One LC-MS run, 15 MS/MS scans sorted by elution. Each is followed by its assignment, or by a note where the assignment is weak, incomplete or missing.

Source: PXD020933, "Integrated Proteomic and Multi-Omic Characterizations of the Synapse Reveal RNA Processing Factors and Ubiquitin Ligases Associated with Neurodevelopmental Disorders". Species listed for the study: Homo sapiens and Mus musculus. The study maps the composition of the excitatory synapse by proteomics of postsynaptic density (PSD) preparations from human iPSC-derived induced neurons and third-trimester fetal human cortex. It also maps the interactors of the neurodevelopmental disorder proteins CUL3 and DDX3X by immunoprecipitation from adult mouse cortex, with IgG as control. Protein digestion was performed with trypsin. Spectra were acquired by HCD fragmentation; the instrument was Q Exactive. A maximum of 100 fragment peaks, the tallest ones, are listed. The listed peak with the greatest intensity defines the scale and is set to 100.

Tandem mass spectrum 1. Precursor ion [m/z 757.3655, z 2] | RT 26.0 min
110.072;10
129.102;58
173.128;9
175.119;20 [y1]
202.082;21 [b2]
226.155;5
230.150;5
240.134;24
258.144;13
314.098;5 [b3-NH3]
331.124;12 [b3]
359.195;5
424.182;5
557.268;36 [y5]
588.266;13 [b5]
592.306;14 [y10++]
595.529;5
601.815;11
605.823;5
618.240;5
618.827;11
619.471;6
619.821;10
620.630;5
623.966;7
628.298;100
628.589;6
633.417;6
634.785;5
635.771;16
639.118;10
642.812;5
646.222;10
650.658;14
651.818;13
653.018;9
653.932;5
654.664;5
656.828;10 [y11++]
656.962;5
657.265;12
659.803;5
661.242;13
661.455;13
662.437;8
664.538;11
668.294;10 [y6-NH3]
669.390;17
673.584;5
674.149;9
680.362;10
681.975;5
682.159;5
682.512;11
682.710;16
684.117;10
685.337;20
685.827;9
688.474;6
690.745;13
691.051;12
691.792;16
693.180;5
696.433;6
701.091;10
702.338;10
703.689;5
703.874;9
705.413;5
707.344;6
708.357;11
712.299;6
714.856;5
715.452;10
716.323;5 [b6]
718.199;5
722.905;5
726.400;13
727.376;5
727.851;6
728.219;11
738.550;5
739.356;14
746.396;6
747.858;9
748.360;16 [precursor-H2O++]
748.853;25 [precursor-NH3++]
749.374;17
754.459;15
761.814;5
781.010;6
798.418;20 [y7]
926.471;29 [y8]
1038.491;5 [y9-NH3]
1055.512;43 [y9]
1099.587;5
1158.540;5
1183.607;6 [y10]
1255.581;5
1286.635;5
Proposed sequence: SNEKEQLQGLN[Ammonia-loss]DR (prob. 70%)

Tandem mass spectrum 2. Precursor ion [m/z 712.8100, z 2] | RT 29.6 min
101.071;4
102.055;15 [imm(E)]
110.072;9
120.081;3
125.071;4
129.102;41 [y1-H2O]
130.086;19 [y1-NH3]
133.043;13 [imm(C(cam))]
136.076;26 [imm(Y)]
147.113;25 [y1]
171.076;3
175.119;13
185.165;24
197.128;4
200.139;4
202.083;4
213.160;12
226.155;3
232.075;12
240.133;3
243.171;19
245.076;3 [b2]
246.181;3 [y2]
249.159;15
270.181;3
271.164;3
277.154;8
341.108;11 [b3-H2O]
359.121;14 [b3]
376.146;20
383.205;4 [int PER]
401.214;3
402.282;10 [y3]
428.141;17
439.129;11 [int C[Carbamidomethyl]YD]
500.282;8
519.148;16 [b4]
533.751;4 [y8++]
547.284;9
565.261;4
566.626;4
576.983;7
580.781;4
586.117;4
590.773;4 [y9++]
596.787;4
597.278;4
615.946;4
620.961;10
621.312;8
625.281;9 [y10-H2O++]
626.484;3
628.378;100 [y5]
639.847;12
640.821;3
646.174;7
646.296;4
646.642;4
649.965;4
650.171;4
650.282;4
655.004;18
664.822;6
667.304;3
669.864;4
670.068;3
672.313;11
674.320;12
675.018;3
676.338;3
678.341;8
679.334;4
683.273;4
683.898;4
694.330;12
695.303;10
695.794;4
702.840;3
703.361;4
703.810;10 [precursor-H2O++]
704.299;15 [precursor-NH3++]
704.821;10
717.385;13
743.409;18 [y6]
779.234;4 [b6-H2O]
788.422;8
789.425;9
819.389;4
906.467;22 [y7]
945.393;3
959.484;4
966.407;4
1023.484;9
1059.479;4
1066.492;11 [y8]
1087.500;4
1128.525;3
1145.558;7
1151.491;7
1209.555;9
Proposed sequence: [Formyl]-ESNC[Carbamidomethyl]YDPERVK (prob. 70%); or ES[Formyl]NC[Carbamidomethyl]YDPERVK (prob. 20%)
Same sequence; the site is what is uncertain.

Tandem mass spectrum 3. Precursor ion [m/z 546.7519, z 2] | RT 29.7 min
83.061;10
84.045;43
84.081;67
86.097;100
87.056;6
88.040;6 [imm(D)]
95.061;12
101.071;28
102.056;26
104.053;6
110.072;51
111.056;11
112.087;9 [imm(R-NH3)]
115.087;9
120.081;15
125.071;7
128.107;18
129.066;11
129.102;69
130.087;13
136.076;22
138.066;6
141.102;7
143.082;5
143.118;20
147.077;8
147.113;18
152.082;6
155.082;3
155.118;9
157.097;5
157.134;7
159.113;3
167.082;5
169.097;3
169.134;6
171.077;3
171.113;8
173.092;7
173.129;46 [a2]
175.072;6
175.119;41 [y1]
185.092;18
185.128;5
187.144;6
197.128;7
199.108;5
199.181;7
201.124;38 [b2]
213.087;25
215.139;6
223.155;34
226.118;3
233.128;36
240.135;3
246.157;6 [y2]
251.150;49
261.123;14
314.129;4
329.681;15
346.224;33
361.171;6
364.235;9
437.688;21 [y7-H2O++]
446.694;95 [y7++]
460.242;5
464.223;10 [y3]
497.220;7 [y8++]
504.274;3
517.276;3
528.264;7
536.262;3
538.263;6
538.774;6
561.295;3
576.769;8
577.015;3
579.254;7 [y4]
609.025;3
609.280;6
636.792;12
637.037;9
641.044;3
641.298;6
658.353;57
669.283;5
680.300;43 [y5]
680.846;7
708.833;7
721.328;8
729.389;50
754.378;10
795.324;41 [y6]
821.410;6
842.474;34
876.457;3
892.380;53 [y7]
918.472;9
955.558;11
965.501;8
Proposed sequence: VTPDTDW[Dioxidation]AR (prob. 90%)
Mods: dioxidation on W7 | Share of listed intensity explained: 25% | Order not shown by the fragments: none

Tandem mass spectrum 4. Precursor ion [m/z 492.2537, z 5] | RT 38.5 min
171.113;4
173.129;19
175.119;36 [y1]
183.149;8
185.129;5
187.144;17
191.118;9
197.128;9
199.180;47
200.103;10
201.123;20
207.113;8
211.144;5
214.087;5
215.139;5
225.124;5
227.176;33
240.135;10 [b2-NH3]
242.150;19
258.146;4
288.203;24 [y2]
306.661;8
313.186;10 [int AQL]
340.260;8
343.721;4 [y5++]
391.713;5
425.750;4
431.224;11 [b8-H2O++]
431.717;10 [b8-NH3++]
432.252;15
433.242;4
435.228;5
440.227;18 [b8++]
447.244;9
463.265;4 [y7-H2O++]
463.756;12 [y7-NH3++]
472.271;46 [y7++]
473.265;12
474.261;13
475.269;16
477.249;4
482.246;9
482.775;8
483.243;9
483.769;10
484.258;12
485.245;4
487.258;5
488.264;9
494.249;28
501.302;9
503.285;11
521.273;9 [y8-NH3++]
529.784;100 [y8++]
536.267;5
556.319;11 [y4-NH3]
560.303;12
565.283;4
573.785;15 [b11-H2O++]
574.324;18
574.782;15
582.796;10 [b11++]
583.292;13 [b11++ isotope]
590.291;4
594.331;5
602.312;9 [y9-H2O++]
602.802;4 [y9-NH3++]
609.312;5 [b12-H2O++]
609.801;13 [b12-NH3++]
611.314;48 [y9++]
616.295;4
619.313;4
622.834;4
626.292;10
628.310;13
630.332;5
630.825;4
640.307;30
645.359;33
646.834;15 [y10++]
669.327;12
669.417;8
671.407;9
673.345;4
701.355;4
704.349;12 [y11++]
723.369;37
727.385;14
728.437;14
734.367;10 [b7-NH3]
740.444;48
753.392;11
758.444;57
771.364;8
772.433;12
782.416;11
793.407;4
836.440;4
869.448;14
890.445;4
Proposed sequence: QKQASHAQLGDAYDQEIRELR via the M+1 peak (prob. 90%)
Mods: none | Share of listed intensity explained: 34% | Order not shown by the fragments: Q1-Q8, L9-G10, Q15-E16, I17-E19

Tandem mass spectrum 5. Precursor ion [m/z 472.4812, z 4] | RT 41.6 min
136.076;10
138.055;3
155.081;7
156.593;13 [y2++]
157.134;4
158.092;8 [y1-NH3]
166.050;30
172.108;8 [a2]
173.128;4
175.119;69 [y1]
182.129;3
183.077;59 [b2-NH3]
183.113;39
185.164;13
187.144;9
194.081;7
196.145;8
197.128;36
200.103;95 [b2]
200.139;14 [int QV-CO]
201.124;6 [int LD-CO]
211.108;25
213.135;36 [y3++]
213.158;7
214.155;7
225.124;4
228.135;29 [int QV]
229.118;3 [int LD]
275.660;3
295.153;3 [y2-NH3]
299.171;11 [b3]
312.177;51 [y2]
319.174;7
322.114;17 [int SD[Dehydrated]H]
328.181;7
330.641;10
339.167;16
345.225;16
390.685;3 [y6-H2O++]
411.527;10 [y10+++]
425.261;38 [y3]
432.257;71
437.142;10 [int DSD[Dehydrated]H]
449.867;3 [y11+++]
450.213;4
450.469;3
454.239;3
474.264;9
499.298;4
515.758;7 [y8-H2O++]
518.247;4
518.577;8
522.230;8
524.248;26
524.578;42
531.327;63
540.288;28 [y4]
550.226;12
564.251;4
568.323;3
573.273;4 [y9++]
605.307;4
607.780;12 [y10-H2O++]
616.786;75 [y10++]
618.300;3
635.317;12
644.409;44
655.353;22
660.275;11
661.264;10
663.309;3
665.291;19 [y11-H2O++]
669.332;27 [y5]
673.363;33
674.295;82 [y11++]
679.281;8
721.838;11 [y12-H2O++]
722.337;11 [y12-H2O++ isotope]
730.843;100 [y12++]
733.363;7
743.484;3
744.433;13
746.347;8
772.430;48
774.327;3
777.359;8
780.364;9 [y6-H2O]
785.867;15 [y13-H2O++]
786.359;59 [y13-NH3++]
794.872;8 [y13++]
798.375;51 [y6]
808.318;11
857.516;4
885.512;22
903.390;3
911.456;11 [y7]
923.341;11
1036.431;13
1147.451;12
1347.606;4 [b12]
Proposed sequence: AQVQLDSD[Dehydrated]HLEEDIHR (prob. 70%); or AQVQLDS[Dehydrated]DHLEEDIHR (prob. 5%)
Same sequence; the site is what is uncertain.

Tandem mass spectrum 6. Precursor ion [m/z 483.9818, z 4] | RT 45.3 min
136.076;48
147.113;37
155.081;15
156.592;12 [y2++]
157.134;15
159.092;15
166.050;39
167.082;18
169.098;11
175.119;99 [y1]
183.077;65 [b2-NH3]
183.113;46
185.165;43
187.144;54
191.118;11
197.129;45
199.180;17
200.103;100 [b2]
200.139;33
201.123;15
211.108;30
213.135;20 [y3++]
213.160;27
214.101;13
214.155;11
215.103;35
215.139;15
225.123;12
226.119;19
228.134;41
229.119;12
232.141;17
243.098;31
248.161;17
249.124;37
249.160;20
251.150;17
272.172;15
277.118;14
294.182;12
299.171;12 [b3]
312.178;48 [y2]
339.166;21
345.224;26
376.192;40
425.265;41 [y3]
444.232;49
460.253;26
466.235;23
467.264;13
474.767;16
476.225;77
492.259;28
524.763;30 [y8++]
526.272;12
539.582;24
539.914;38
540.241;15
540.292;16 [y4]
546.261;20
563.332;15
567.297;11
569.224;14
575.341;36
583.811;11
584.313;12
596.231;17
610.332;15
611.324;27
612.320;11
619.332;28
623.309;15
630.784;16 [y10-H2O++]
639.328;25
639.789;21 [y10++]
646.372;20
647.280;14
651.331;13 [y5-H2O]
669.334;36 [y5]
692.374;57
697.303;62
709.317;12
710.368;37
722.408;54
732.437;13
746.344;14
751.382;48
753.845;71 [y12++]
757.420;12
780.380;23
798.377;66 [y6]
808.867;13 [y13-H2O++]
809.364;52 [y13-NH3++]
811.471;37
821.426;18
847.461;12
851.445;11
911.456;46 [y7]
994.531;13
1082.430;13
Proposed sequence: AQVQLDS[Formyl]DHLEEDIHR (prob. 85%)
Mods: formylation on S7 | Share of listed intensity explained: 28% | Order not shown by the fragments: A1-Q2, L5-D6, S7-D8

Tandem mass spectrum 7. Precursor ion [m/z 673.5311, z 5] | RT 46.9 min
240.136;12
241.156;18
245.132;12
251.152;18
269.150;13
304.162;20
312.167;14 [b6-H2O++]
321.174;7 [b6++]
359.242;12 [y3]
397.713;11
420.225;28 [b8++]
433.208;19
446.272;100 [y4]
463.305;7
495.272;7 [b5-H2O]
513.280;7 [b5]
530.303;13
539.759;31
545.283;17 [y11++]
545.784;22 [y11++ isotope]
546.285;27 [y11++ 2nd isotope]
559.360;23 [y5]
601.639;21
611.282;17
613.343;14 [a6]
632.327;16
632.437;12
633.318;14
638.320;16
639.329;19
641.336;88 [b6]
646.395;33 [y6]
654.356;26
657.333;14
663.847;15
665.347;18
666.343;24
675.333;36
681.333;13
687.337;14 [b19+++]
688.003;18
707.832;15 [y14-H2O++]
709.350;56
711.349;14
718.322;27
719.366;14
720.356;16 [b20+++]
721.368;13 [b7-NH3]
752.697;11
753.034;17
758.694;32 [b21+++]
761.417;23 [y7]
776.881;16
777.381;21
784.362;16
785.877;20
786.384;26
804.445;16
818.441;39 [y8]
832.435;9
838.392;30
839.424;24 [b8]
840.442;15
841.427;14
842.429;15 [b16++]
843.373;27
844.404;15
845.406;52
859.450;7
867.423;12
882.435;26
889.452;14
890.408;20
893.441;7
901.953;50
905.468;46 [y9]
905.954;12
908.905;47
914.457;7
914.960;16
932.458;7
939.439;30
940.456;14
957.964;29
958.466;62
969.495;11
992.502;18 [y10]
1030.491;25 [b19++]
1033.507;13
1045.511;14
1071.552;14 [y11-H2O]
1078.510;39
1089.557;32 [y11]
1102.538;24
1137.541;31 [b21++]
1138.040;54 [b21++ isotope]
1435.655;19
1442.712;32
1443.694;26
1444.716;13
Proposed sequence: TRPASQPTPFALHHAASC[Carbamidomethyl]EVDPSSGDSISLAR via the M+1 peak (prob. 90%)
Mods: carbamidomethylation on C18 | Share of listed intensity explained: 36% | Order not shown by the fragments: T1-S5, P7-T8, P9-A16, S17-E19, L30-R32

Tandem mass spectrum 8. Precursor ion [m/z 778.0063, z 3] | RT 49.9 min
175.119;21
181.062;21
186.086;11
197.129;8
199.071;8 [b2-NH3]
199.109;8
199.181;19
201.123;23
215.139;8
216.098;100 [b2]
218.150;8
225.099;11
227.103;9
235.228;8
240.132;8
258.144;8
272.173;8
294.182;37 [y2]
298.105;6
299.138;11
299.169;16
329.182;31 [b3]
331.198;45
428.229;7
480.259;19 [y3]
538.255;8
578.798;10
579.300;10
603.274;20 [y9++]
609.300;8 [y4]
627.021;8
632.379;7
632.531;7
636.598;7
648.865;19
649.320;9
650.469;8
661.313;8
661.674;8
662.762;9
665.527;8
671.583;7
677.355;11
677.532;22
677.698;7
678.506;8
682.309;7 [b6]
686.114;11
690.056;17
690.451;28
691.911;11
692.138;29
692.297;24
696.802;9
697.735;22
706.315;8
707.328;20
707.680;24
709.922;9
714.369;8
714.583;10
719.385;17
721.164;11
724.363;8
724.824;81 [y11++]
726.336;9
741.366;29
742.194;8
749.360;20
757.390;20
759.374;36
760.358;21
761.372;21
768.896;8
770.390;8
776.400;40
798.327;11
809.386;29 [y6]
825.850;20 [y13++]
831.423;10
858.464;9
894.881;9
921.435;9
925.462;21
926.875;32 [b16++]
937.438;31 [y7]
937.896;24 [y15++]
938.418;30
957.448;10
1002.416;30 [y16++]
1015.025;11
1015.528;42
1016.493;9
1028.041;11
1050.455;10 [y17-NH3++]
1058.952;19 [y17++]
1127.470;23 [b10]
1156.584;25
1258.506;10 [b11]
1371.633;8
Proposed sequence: SQLESHSDQN[Deamidated]MHQAEEWFK (prob. 85%); or SQLESHSDQ[Deamidated]NMHQAEEWFK (prob. 10%)
Same sequence; the site is what is uncertain.
Mods: deamidation on N10 | Share of listed intensity explained: 32% | Order not shown by the fragments: S1-Q2, S5-H6, S7-D8, Q9-N10, A14-E15, F18-K19

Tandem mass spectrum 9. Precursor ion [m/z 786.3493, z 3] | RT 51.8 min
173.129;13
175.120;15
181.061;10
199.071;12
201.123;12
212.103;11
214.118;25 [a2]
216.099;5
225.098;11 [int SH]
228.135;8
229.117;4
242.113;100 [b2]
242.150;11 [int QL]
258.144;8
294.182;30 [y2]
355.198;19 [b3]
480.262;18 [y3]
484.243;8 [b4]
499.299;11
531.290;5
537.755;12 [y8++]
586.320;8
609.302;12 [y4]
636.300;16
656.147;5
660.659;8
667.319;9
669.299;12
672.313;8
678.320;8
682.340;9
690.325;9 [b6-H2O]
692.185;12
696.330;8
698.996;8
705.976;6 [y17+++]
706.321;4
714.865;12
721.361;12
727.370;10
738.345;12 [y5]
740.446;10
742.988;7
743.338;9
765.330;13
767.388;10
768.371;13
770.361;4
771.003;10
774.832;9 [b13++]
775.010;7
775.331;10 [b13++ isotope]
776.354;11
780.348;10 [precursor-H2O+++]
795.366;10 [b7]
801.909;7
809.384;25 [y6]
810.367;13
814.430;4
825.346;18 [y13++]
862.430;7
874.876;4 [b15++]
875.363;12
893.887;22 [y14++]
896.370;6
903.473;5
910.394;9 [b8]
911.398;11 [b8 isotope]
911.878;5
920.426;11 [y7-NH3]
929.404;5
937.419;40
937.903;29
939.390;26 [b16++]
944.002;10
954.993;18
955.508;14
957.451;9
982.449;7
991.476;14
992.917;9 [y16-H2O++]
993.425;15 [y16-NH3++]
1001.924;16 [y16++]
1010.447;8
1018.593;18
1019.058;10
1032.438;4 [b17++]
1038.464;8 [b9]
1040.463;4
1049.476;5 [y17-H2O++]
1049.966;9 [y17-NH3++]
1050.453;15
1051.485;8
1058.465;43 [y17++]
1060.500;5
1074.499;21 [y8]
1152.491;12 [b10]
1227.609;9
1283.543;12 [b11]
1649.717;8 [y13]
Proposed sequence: [Delta:H(2)C(2)]-SQLESHSDQNMHQAEEWFK (prob. 65%)

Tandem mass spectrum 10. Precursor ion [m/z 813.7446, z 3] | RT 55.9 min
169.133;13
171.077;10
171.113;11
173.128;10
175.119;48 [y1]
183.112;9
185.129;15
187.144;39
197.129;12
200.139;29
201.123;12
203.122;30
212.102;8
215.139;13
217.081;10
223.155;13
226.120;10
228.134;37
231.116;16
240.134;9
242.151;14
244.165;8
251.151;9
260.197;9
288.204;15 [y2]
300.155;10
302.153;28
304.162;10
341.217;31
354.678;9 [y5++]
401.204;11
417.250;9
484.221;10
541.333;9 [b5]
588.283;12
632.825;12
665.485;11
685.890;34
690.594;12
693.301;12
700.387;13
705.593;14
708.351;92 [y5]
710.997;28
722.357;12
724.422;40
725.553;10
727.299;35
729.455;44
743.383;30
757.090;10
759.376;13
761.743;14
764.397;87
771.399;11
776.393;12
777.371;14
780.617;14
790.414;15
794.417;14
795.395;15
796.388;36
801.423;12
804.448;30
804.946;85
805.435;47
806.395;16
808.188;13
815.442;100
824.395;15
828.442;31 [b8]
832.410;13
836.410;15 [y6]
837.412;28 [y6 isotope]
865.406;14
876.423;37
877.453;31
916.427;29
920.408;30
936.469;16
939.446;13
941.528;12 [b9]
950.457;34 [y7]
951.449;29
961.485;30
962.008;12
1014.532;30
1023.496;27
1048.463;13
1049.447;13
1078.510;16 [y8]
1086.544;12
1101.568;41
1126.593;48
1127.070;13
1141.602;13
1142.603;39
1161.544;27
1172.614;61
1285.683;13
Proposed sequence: KVAEITGEIQQYQNQPYC[Carbamidomethyl]LR via the M+1 peak (prob. 85%)
Mods: carbamidomethylation on C18 | Share of listed intensity explained: 14% | Order not shown by the fragments: K1-I5, T6-E8, Q10-Y12, P16-C18

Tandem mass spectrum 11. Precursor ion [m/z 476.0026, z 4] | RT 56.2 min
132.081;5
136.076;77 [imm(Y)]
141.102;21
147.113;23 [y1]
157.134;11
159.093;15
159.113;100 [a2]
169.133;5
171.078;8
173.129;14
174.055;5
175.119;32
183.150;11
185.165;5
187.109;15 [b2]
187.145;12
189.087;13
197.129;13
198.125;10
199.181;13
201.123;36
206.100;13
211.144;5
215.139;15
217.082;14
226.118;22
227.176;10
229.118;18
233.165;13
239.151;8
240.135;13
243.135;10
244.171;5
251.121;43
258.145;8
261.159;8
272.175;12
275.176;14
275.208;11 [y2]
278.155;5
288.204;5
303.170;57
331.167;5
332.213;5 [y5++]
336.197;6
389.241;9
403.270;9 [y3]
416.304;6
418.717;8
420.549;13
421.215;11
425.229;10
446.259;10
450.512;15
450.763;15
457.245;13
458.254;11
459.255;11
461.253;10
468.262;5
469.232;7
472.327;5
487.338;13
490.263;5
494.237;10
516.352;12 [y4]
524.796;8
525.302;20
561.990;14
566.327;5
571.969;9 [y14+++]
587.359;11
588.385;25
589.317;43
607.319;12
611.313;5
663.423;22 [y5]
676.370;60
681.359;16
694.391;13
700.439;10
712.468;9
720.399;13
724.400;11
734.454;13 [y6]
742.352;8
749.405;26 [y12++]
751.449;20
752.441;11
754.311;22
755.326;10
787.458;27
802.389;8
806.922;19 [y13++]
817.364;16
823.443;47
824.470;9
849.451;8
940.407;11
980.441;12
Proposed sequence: SVTDSIRDEYAFLQKK via the M+1 peak (prob. 98%)
Mods: none | Share of listed intensity explained: 22% | Order not shown by the fragments: S1-V2, S5-Y10

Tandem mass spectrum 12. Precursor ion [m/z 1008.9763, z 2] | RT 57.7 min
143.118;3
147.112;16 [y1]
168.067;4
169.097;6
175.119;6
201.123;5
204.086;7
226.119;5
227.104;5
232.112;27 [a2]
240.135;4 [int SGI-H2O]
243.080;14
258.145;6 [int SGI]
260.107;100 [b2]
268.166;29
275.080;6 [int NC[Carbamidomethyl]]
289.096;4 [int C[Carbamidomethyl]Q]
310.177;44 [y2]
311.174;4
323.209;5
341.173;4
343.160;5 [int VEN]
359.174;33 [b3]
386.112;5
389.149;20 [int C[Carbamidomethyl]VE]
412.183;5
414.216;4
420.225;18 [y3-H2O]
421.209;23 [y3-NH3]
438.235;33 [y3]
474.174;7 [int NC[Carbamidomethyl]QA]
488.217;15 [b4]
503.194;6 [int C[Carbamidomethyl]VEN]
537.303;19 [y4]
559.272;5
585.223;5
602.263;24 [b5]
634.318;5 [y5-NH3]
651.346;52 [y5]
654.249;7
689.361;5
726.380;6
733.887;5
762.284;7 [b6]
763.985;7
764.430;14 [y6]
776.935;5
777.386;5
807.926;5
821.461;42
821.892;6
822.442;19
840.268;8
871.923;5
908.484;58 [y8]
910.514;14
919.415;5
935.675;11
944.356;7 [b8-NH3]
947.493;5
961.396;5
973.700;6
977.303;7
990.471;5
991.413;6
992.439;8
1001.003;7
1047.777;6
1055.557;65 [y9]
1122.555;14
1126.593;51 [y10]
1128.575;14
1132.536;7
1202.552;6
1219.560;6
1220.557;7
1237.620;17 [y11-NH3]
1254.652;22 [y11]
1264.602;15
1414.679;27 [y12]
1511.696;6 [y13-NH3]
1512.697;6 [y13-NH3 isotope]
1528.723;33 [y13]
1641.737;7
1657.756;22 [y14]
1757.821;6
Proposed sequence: VC[Carbamidomethyl]VENC[Carbamidomethyl]QAFSGINVQYK via the M+1 peak (prob. 99%)
Mods: carbamidomethylation on C2 and carbamidomethylation on C6 | Share of listed intensity explained: 66% | Order not shown by the fragments: V1-C2, S10-G11

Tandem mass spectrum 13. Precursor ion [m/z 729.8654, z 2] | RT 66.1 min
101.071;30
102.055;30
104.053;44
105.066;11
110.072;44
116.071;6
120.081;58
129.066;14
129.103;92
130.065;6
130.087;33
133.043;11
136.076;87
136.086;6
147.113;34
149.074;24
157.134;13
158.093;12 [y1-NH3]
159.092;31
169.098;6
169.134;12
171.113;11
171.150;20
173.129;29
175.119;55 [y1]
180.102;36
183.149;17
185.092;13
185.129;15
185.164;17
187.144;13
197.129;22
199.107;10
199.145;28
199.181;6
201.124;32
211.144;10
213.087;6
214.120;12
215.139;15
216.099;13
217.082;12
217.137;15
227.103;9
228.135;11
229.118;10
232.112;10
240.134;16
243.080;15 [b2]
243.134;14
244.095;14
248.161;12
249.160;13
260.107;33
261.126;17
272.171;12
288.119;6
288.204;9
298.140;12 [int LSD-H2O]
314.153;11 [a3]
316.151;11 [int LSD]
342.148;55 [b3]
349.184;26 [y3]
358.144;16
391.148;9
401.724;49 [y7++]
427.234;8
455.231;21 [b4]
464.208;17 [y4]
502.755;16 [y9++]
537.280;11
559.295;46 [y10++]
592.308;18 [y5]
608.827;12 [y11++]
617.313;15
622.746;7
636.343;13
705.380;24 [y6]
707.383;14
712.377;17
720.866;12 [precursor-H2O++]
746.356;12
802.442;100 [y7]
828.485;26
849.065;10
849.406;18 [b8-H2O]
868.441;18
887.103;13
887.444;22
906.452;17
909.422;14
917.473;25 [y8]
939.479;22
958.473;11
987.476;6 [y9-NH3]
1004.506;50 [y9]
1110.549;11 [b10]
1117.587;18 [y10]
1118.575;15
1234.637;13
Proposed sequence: C[Pyro-carbamidomethyl]VVLSDPLKDSSR (prob. 75%)

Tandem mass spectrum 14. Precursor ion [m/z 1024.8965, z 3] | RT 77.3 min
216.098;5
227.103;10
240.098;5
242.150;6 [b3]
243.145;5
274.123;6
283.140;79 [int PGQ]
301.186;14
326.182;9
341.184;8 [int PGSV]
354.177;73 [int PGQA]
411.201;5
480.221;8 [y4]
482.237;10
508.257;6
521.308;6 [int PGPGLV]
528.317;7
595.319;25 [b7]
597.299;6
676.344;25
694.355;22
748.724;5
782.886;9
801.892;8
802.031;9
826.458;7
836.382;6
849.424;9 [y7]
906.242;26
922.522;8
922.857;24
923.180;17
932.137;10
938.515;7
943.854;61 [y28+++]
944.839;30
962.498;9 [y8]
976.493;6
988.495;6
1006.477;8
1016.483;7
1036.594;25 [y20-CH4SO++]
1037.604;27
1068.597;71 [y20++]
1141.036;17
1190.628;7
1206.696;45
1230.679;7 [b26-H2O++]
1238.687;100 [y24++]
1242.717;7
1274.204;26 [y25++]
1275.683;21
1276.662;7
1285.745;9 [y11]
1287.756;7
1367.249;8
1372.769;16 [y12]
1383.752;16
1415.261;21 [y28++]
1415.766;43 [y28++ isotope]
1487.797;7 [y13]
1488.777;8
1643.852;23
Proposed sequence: GAIPGQAPGSVPGPGLVKDSPLLLQQISAM[Oxidation]R via the M+2 peak (prob. 90%)
Mods: oxidation on M30 | Share of listed intensity explained: 54% | Order not shown by the fragments: G1-I3, P4-Q6, P8-V11, P12-K18, P21-L23, Q25-I27, S28-R31

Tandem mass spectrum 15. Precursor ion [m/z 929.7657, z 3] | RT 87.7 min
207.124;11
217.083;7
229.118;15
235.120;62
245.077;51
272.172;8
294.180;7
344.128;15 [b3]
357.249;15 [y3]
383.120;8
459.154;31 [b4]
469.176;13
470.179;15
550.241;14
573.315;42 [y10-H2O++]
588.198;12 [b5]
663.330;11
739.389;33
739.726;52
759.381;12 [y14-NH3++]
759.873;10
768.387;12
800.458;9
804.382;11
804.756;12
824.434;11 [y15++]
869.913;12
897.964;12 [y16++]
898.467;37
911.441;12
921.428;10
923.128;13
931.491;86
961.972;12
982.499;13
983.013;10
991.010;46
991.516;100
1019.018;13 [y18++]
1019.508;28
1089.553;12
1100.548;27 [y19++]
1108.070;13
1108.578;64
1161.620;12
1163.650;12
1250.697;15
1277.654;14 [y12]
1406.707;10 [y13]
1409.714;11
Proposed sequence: C[Pyro-carbamidomethyl]SIDEYNQFLQEGGGSC[Carbamidomethyl]LFNKPLK (prob. 40%)